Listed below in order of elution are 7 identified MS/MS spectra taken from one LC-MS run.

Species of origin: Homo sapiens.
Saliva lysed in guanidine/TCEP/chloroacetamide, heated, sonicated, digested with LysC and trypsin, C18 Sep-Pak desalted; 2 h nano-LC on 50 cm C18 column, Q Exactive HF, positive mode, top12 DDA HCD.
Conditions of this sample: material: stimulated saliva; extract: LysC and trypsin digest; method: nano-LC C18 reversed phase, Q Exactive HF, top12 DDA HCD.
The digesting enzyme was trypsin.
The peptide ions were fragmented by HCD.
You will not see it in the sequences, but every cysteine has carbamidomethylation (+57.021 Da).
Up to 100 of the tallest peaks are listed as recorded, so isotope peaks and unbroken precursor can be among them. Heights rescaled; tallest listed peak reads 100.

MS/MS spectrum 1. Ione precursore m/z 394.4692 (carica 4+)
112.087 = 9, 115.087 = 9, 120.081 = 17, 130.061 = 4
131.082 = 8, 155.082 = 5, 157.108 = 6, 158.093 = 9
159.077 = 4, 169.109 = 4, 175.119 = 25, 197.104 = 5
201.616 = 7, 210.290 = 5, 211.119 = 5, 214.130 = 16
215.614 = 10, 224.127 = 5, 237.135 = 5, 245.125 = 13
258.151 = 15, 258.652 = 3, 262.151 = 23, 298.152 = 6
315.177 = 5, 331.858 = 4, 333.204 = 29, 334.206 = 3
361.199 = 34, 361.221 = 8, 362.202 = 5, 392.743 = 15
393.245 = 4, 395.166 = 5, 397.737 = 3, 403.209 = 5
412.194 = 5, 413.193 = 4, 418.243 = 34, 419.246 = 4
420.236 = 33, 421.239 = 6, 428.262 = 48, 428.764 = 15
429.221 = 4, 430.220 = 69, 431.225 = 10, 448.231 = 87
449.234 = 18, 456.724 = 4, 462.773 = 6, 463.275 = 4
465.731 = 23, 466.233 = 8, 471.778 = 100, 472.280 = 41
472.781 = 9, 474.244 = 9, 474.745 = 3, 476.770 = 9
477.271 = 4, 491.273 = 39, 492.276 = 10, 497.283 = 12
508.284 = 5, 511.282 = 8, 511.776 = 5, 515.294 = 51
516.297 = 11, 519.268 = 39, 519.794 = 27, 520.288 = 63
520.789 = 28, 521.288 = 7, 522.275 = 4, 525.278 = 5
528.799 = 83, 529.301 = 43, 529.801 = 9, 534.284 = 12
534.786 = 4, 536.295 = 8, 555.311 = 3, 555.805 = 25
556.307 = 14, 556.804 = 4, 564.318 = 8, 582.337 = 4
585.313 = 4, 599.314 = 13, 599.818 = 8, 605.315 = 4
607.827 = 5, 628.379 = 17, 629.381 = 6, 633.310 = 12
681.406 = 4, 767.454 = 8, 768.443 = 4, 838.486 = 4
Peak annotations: y1 (175.119) | y2 (262.151) | y3 (361.221) | y4 (418.243) | y5 (515.294) | y5 2+ (258.151) | y6 (628.379) | y7 2+ (392.743) | y8 2+ (428.262) | y9 2+ (471.778) | y10 2+ (528.799) | y11 2+ (564.318) | b2 (214.130) | b3 (361.199) | b4 (448.231) | b5 (519.268) | b6 (633.310) | b9 2+ (474.244) | b12 2+ (607.827) | y1-H2O (157.108) | y1-NH3 (158.093) | y2-NH3 (245.125) | y5-H2O (497.283) | y7-NH3 (767.454) | y8-NH3 (838.486) | y9-H2O 2+ (462.773) | y10-H2O 2+ (519.794) | y10-NH3 2+ (520.288) | y11-H2O 2+ (555.311) | y11-NH3 2+ (555.805) | b2-NH3 (197.104) | b4-H2O (430.220) | b4-H2O 2+ (215.614) | b9-NH3 2+ (465.731) | b10-NH3 2+ (522.275) | b12-NH3 2+ (599.314) | a3 (333.204) | a4 (420.236) | a5 (491.273) | a6 (605.315) | internal SA-CO (131.082) | internal PG (155.082) | internal SA (159.077) | internal SAR (315.177) | internal NSAR (429.221) | R-NH3 immonium (112.087) | F immonium (120.081) | y5 2+ M+1 (258.652) | a3 M+1 (334.206) | b3 M+1 (362.202) | y7 2+ M+1 (393.245) | y4 M+1 (419.246) | a4 M+1 (421.239) | y8 2+ M+1 (428.764) | b4-H2O M+1 (431.225) | b4 M+1 (449.234) | y9-H2O 2+ M+1 (463.275) | b9-NH3 2+ M+1 (466.233) | y9 2+ M+1 (472.280) | y9 2+ M+2 (472.781) | b9 2+ M+1 (474.745) | a5 M+1 (492.276) | y5 M+1 (516.297) | y10-NH3 2+ M+1 (520.789) | y10-NH3 2+ M+2 (521.288) | y10 2+ M+1 (529.301) | y10 2+ M+2 (529.801) | y11-NH3 2+ M+1 (556.307) | y11-NH3 2+ M+2 (556.804) | b12-NH3 2+ M+1 (599.818) | y6 M+1 (629.381)
Peptide call: RGFSANSARLPGVSR (firm)
Modified residues: none
Molecular formula: C66H111N25O20
Precursor neutral mass: 1573.848 Da
Residues the ladder does not order: R1-G2

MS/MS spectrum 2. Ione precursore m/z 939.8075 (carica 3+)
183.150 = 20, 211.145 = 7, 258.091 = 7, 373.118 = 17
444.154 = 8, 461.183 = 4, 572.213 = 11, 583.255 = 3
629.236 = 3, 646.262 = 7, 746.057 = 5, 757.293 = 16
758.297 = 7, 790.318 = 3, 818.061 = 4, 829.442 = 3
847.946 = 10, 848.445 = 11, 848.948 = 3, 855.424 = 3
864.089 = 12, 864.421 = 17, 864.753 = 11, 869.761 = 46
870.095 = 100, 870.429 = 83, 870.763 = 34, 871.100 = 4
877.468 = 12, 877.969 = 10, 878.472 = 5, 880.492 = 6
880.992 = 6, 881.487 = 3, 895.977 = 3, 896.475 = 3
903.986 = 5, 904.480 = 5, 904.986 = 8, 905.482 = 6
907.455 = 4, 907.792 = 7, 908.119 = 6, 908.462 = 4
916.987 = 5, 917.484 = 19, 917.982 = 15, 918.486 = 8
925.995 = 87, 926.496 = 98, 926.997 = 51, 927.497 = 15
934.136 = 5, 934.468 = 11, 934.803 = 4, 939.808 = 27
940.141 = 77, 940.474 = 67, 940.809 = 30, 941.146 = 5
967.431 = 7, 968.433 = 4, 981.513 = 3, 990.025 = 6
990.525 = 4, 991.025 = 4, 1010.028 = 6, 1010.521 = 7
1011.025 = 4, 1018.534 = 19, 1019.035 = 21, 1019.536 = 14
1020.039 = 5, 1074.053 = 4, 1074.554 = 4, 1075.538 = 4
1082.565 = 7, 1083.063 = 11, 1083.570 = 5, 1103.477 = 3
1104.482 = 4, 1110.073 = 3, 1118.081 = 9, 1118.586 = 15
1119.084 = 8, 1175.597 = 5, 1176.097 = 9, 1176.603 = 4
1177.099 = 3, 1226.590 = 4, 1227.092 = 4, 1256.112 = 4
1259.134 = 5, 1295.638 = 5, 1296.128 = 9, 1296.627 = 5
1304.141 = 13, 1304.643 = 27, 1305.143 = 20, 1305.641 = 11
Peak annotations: y15 2+ (877.468) | y16 2+ (925.995) | y17 2+ (990.025) | y18 2+ (1018.534) | y19 2+ (1082.565) | y20 2+ (1118.081) | y21 2+ (1175.597) | y23 2+ (1304.141) | y23 3+ (869.761) | y24 3+ (907.455) | b2 (211.145) | b5 (583.255) | b9 (967.431) | y16-H2O 2+ (916.987) | y16-NH3 2+ (917.484) | y17-NH3 2+ (981.513) | y18-NH3 2+ (1010.028) | y19-NH3 2+ (1074.053) | a2 (183.150) | prec-NH3 3+ (934.136) | prec 3+ (939.808) | internal PCD (373.118) | internal PCDA (444.154) | internal PCDAQ (572.213) | internal PCDAQG (629.236) | y23 3+ M+1 (870.095) | y23 3+ M+2 (870.429) | y23 3+ M+3 (870.763) | y15 2+ M+1 (877.969) | y15 2+ M+2 (878.472) | y24 3+ M+1 (907.792) | y24 3+ M+2 (908.119) | y16-NH3 2+ M+1 (917.982) | y16-NH3 2+ M+2 (918.486) | y16 2+ M+1 (926.496) | y16 2+ M+2 (926.997) | y16 2+ M+3 (927.497) | prec-NH3 3+ M+1 (934.468) | prec-NH3 3+ M+2 (934.803) | prec 3+ M+1 (940.141) | prec 3+ M+2 (940.474) | prec 3+ M+3 (940.809) | b9 M+1 (968.433) | y17 2+ M+1 (990.525) | y17 2+ M+2 (991.025) | y18-NH3 2+ M+1 (1010.521) | y18-NH3 2+ M+2 (1011.025) | y18 2+ M+1 (1019.035) | y18 2+ M+2 (1019.536) | y18 2+ M+3 (1020.039) | y19-NH3 2+ M+1 (1074.554) | y19 2+ M+1 (1083.063) | y19 2+ M+2 (1083.570) | y20 2+ M+1 (1118.586) | y20 2+ M+2 (1119.084) | y21 2+ M+1 (1176.097) | y21 2+ M+2 (1176.603) | y21 2+ M+3 (1177.099) | y23 2+ M+1 (1304.643) | y23 2+ M+2 (1305.143) | y23 2+ M+3 (1305.641)
Peptide call: PLPCDAQGQPPPCNRPGFVTVTRPR (firm)
Modified residues: only the fixed ones
Molecular formula: C121H193N39O35S2
Protein match: Mucin-5B (MUC5B, Q9HC84)
Precursor neutral mass: 2816.401 Da
Residues the ladder does not order: P3-C4, P11-R25

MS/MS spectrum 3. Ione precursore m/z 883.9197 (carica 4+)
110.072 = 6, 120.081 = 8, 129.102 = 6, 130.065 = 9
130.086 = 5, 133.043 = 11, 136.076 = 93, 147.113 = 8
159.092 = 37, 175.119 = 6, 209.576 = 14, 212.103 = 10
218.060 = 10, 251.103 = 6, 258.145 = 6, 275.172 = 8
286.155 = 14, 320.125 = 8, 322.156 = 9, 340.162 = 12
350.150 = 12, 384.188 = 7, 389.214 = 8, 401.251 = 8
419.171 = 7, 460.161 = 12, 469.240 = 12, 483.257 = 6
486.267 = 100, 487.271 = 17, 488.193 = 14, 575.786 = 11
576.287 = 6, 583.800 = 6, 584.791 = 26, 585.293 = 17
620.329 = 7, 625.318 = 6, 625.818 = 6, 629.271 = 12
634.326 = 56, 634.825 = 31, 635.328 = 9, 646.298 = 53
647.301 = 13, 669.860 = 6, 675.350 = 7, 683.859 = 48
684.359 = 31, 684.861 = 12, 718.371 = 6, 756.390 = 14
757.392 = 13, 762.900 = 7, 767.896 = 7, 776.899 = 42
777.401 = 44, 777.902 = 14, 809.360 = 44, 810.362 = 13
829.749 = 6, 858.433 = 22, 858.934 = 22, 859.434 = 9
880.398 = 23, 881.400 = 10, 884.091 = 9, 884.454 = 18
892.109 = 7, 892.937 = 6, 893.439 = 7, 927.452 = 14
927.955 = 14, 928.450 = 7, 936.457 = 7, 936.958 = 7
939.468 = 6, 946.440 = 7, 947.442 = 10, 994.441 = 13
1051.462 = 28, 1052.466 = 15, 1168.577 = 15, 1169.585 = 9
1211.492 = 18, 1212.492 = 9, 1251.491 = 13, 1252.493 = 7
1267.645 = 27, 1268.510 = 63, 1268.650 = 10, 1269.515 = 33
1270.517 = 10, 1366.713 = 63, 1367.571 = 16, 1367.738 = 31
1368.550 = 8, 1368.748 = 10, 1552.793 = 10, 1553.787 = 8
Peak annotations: y1 (147.113) | y2 (275.172) | y3 (389.214) | y4 (486.267) | y5 (646.298) | y6 (809.360) | y7 (880.398) | y8 (994.441) | y9 (1051.462) | y10 (1211.492) | y11 (1268.510) | y12 (1367.571) | b4 (384.188) | b5 (483.257) | b9 (939.468) | b11 (1168.577) | b11 2+ (584.791) | b12 (1267.645) | b12 2+ (634.326) | b13 (1366.713) | b13 2+ (683.859) | b14 (1552.793) | b14 2+ (776.899) | b15 2+ (858.433) | y1-H2O (129.102) | y1-NH3 (130.086) | y2-NH3 (258.145) | y4-NH3 (469.240) | y5-NH3 (629.271) | y11-NH3 (1251.491) | b11-H2O 2+ (575.786) | b12-H2O 2+ (625.318) | b13-NH3 2+ (675.350) | b14-H2O 2+ (767.896) | b16-H2O 2+ (892.937) | b16-NH3 2+ (893.439) | b17-H2O 2+ (936.457) | internal PN (212.103) | internal GC (218.060) | internal YS (251.103) | internal VW (286.155) | internal WY-CO (322.156) | internal PNQ (340.162) | internal WY (350.150) | H immonium (110.072) | C(cam) immonium (133.043) | Y immonium (136.076) | W immonium (159.092) | y4 M+1 (487.271) | b11-H2O 2+ M+1 (576.287) | b11 2+ M+1 (585.293) | b12-H2O 2+ M+1 (625.818) | b12 2+ M+1 (634.825) | b12 2+ M+2 (635.328) | y5 M+1 (647.301) | b13 2+ M+1 (684.359) | b13 2+ M+2 (684.861) | b14 2+ M+1 (777.401) | b14 2+ M+2 (777.902) | y6 M+1 (810.362) | b15 2+ M+1 (858.934) | b15 2+ M+2 (859.434) | y7 M+1 (881.400) | b17-H2O 2+ M+1 (936.958) | y9 M+1 (1052.466) | b11 M+1 (1169.585) | y10 M+1 (1212.492) | y11-NH3 M+1 (1252.493) | b12 M+1 (1268.650) | y11 M+1 (1269.515) | y11 M+2 (1270.517) | b14 M+1 (1553.787)
Peptide call: TPNAVVGHYTQVVWYSSYLVGCGNAYCPNQK (firm)
Modified residues: only the fixed ones
Molecular formula: C158H230N42O47S2
Protein match: Cysteine-rich secretory protein 3 (CRISP3, P54108)
Precursor neutral mass: 3531.650 Da
Residues the ladder does not order: T1-A4, V6-Y9, T10-Q11, S16-L19

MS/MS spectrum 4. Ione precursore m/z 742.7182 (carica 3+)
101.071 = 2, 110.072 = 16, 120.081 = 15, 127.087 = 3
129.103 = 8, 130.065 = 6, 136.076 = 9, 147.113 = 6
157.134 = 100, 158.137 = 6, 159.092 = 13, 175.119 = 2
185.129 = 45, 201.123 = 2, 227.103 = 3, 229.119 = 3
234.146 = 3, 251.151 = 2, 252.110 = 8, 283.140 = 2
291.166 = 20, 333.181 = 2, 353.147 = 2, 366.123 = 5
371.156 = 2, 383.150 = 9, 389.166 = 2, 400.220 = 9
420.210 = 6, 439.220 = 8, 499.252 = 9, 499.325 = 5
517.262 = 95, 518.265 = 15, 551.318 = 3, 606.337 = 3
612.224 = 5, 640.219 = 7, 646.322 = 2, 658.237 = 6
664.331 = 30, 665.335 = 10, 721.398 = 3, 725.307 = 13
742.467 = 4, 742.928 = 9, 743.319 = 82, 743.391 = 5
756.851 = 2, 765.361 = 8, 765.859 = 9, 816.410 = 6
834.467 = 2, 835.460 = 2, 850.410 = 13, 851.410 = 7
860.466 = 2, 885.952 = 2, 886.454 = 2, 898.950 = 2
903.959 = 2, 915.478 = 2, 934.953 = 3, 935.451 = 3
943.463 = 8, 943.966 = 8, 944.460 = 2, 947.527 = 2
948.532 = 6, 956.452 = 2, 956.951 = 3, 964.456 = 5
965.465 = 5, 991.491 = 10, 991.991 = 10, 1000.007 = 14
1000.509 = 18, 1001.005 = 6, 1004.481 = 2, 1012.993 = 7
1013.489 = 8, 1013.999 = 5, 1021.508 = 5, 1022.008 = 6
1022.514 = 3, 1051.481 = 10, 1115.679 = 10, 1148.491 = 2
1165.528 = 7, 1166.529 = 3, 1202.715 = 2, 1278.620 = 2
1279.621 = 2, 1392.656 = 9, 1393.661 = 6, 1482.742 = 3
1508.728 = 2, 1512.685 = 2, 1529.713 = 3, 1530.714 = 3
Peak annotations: y1 (147.113) | y2 (234.146) | y3 (291.166) | y4 (420.210) | y5 (517.262) | y6 (664.331) | y7 (850.410) | y8 (964.456) | y9 (1051.481) | y10 (1165.528) | y11 (1278.620) | y12 (1392.656) | y13 (1529.713) | y13 2+ (765.361) | y15 2+ (885.952) | y16 2+ (943.463) | y17 2+ (1000.007) | b8 (948.532) | y1-H2O (129.103) | y5-H2O (499.252) | y6-H2O (646.322) | y13-NH3 (1512.685) | y13-NH3 2+ (756.851) | y16-NH3 2+ (934.953) | y17-NH3 2+ (991.491) | internal LD-CO (201.123) | internal PE (227.103) | internal LD (229.119) | internal LH (251.151) | internal HN (252.110) | internal PEGS (371.156) | H immonium (110.072) | F immonium (120.081) | W immonium (159.092) | y5 M+1 (518.265) | y6 M+1 (665.335) | y13 2+ M+1 (765.859) | y7 M+1 (851.410) | y15 2+ M+1 (886.454) | y16-NH3 2+ M+1 (935.451) | y16 2+ M+1 (943.966) | y16 2+ M+2 (944.460) | y8 M+1 (965.465) | y17-NH3 2+ M+1 (991.991) | y17 2+ M+1 (1000.509) | y17 2+ M+2 (1001.005) | y10 M+1 (1166.529) | y11 M+1 (1279.621) | y12 M+1 (1393.661) | y13 M+1 (1530.714)
Peptide call: (+43.01)-AILDKLHNLNSNWFPEGSK (firm)
Modified residues: carbamylation on the N-terminus
Molecular formula: C100H152N28O30
Precursor neutral mass: 2225.133 Da
Residues the ladder does not order: A1-I2, K5-L6

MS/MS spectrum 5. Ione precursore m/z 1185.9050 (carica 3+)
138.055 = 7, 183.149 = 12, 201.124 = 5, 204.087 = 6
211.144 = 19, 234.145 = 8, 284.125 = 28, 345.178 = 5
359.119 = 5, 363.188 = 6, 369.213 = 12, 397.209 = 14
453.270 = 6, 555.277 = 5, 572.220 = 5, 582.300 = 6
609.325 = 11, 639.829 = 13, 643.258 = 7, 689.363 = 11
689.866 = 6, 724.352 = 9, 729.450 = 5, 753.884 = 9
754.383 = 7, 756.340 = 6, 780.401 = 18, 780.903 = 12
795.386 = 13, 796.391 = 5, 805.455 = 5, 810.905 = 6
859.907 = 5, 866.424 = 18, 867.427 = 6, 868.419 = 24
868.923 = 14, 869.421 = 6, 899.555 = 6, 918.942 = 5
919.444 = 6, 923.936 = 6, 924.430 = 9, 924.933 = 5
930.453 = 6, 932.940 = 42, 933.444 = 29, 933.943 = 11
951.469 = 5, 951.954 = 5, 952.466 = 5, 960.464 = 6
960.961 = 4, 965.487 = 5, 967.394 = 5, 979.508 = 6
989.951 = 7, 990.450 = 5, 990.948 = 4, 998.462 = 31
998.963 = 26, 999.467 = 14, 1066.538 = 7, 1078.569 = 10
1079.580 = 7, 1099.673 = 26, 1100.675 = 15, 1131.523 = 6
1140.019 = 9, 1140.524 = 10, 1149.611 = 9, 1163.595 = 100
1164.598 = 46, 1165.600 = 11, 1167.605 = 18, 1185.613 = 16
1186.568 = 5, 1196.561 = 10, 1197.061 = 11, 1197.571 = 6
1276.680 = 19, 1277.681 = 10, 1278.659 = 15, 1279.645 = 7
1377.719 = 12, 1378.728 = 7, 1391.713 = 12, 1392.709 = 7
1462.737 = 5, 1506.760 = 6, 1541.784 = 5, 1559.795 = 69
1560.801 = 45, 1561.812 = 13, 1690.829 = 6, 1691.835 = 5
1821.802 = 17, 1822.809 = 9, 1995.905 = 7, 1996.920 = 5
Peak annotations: y2 (234.145) | y3 (363.188) | y5 (609.325) | y6 (724.352) | y7 (795.386) | y8 (866.424) | y9 (979.508) | y10 (1066.538) | y11 (1163.595) | y11 2+ (582.300) | y12 (1276.680) | y13 (1391.713) | y14 (1462.737) | y15 (1559.795) | y15 2+ (780.401) | y16 (1690.829) | b2 (211.144) | b4 (453.270) | b7 (805.455) | b8 (965.487) | b9 (1078.569) | b10 (1149.611) | b11 (1278.659) | b11 2+ (639.829) | b12 (1377.719) | b12 2+ (689.363) | b13 (1506.760) | b13 2+ (753.884) | b14 2+ (810.905) | b15 2+ (868.419) | b16 2+ (932.940) | b17 (1995.905) | b17 2+ (998.462) | b20 2+ (1140.019) | b21 2+ (1196.561) | y3-H2O (345.178) | y15-H2O (1541.784) | b15-NH3 2+ (859.907) | b16-H2O 2+ (923.936) | b16-NH3 2+ (924.430) | b17-NH3 2+ (989.951) | a2 (183.149) | internal SL (201.124) | internal PAD (284.125) | internal END (359.119) | internal PSLA (369.213) | internal PADL (397.209) | internal PSLAAD (555.277) | b12 2+ M+1 (689.866) | b13 2+ M+1 (754.383) | y15 2+ M+1 (780.903) | y7 M+1 (796.391) | y8 M+1 (867.427) | b15 2+ M+1 (868.923) | b15 2+ M+2 (869.421) | b16-NH3 2+ M+1 (924.933) | b16 2+ M+1 (933.444) | b16 2+ M+2 (933.943) | b17-NH3 2+ M+1 (990.450) | b17-NH3 2+ M+2 (990.948) | b17 2+ M+1 (998.963) | b17 2+ M+2 (999.467) | b9 M+1 (1079.580) | b20 2+ M+1 (1140.524) | y11 M+1 (1164.598) | y11 M+2 (1165.600) | b21 2+ M+1 (1197.061) | b21 2+ M+2 (1197.571) | y12 M+1 (1277.681) | b12 M+1 (1378.728) | y13 M+1 (1392.709) | y15 M+1 (1560.801) | y15 M+2 (1561.812) | y16 M+1 (1691.835) | b17 M+1 (1996.920)
Peptide call: PLLEKSHCIAEVENDEMPADLPSLAADFVESK via the M+1 peak (good)
Modified residues: only the fixed ones
Molecular formula: C154H244N38O54S2
Protein match: Albumin (ALB, P02768)
Precursor neutral mass: 3554.693 Da (M+1 peak)
Residues the ladder does not order: P1-L2, L3-E4, K5-H7, F28-V29, S31-K32

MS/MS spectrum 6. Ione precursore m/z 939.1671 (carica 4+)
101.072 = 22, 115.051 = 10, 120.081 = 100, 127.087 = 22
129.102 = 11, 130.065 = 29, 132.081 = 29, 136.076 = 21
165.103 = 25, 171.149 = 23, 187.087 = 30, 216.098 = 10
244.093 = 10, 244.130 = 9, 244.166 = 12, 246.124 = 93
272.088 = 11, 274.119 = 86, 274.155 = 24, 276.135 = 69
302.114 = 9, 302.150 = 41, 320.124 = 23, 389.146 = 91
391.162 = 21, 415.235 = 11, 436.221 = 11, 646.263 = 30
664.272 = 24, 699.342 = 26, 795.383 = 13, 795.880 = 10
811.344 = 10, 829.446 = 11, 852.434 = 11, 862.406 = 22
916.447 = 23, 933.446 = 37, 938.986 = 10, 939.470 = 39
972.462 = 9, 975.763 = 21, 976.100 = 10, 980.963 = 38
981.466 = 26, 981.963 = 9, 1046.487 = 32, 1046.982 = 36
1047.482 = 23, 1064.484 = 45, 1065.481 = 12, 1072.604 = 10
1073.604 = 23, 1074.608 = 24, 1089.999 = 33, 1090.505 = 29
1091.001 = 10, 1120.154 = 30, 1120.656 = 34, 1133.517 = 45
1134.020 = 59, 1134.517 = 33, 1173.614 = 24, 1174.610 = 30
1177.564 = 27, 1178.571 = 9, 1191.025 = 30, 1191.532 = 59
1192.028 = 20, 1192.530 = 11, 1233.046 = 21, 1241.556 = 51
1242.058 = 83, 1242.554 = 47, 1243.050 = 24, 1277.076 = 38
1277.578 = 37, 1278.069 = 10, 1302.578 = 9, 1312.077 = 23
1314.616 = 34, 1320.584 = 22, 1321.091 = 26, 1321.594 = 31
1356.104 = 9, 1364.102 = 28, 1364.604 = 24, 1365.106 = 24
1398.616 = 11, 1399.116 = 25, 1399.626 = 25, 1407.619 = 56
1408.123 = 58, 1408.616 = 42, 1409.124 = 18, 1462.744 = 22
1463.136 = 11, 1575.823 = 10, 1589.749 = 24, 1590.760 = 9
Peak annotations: y6 (699.342) | y7 (862.406) | y8 (933.446) | y9 (1064.484) | y10 (1177.564) | y11 (1314.616) | y13 (1589.749) | y13 2+ (795.383) | y15 2+ (916.447) | y16 2+ (980.963) | y17 2+ (1046.487) | y18 2+ (1089.999) | y19 2+ (1133.517) | y20 2+ (1191.025) | y21 2+ (1241.556) | y22 2+ (1277.076) | y23 2+ (1320.584) | y24 2+ (1364.102) | y25 2+ (1407.619) | b2 (274.119) | b3 (389.146) | b6 (664.272) | b7 (811.344) | y1-H2O (129.102) | y16-NH3 2+ (972.462) | y21-NH3 2+ (1233.046) | y23-NH3 2+ (1312.077) | y25-H2O 2+ (1398.616) | y25-NH3 2+ (1399.116) | y26-NH3 2+ (1463.136) | b6-H2O (646.263) | a2 (246.124) | internal QS (216.098) | internal FQ (276.135) | internal WD (302.114) | internal DFG (320.124) | internal DFGA (391.162) | Q immonium (101.072) | F immonium (120.081) | Y immonium (136.076) | y13 2+ M+1 (795.880) | y16 2+ M+1 (981.466) | y16 2+ M+2 (981.963) | y17 2+ M+1 (1046.982) | y17 2+ M+2 (1047.482) | y9 M+1 (1065.481) | y18 2+ M+1 (1090.505) | y18 2+ M+2 (1091.001) | y19 2+ M+1 (1134.020) | y19 2+ M+2 (1134.517) | y10 M+1 (1178.571) | y20 2+ M+1 (1191.532) | y20 2+ M+2 (1192.028) | y20 2+ M+3 (1192.530) | y21 2+ M+1 (1242.058) | y21 2+ M+2 (1242.554) | y21 2+ M+3 (1243.050) | y22 2+ M+1 (1277.578) | y22 2+ M+2 (1278.069) | y23 2+ M+1 (1321.091) | y23 2+ M+2 (1321.594) | y24 2+ M+1 (1364.604) | y24 2+ M+2 (1365.106) | y25-NH3 2+ M+1 (1399.626) | y25 2+ M+1 (1408.123) | y25 2+ M+2 (1408.616) | y25 2+ M+3 (1409.124) | y13 M+1 (1590.760)
Peptide call: SWDFGAFQSSSATDSSMEEIFQHLMAYHQEASK via the M+1 peak (good)
Modified residues: none
Molecular formula: C164H234N42O56S2
Protein match: Interferon-induced GTP-binding protein Mx1 (MX1, P20591)
Precursor neutral mass: 3752.639 Da (M+1 peak)
Residues the ladder does not order: S1-W2, F4-A6, E19-I20, F21-Q22, H28-K33

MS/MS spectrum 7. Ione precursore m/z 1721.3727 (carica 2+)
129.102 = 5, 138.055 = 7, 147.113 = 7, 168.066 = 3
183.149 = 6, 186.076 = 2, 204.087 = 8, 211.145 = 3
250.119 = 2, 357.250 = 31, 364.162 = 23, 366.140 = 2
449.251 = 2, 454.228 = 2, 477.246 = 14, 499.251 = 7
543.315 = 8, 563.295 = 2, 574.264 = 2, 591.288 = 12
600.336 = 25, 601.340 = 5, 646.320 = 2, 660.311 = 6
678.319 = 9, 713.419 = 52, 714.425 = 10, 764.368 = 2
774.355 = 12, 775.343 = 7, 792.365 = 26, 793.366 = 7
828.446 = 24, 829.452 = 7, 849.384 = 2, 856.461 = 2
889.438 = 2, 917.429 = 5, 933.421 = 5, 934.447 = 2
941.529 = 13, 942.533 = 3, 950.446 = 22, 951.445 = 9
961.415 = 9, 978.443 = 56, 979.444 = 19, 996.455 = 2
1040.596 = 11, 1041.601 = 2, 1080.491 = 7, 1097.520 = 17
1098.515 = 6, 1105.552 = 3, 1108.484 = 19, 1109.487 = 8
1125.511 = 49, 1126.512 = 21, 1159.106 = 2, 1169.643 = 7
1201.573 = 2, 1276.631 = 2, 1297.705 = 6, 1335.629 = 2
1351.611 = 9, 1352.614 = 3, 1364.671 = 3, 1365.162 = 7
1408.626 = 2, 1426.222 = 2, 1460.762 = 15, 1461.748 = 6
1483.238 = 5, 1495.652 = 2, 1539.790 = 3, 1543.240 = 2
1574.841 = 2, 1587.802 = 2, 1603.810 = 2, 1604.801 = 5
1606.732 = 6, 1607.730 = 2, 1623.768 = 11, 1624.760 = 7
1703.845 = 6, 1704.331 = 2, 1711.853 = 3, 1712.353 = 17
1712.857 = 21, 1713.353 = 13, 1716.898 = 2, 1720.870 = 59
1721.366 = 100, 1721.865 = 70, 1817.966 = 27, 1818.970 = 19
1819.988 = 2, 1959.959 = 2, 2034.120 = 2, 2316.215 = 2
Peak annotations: y1 (147.113) | y3 (357.250) | y5 (543.315) | y6 (600.336) | y7 (713.419) | y8 (828.446) | y9 (941.529) | y10 (1040.596) | y11 (1169.643) | y12 (1297.705) | y13 (1460.762) | y16 (1817.966) | y21 (2316.215) | b20 2+ (1201.573) | b23 2+ (1365.162) | b27 2+ (1543.240) | y1-H2O (129.102) | y28-NH3 2+ (1587.802) | b15-H2O (1703.845) | prec 2+ (1721.366) | internal PEGSK (499.251) | y6 M+1 (601.340) | y7 M+1 (714.425) | y8 M+1 (829.452) | y9 M+1 (942.533) | y10 M+1 (1041.601) | prec 2+ M+1 (1721.865) | y16 M+1 (1818.970) | y16 M+2 (1819.988)
Peptide call: LHNLNSNWFPEGSKPFIYQEVIDLGGEPIK (good)
Modified residues: none
Molecular formula: C160H237N39O46
Precursor neutral mass: 3440.731 Da
Residues the ladder does not order: L1-F9, P10-K14, P15-I17, G26-E27, P28-I29